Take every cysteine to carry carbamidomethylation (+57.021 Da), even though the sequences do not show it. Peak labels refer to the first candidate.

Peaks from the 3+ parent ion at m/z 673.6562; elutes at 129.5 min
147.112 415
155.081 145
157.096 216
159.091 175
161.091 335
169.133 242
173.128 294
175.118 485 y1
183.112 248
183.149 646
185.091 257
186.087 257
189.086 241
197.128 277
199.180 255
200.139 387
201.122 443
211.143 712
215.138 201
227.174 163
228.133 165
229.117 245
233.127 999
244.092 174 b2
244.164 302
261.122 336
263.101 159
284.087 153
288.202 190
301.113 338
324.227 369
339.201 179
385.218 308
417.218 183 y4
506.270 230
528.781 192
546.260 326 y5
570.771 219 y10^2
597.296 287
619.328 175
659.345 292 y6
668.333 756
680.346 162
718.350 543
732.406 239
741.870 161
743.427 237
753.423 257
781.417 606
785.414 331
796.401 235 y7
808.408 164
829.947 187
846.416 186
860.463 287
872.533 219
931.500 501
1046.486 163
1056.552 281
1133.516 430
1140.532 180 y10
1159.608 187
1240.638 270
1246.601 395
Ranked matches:
1) QDFFDLLSEQHIEGGQR	highly likely, 90%
Modified residues: none
Molecular formula: C88H131N25O30
Monoisotopic mass: 2017.9494 Da
Taxon: Sparus aurata
Stretches of unproven order: Q1-D2, F3-L7, S8-Q10, G14-Q16
Looks chimeric with: RLDPDAIPSPIQVIEDDK (3+), giving y1 (147.112); b3 (385.218); b5 (597.296); b6 (668.333); b7 (781.417); y7 (846.416); y9 (1056.552); y11 (1240.638)

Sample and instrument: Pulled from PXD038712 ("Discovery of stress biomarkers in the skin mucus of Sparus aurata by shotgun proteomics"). Material from Sparus aurata was analysed. The sample: material: skin mucus; treatment: hypoxia. Proteolysis: trypsin. Tandem mass spectra were obtained on Q Exactive.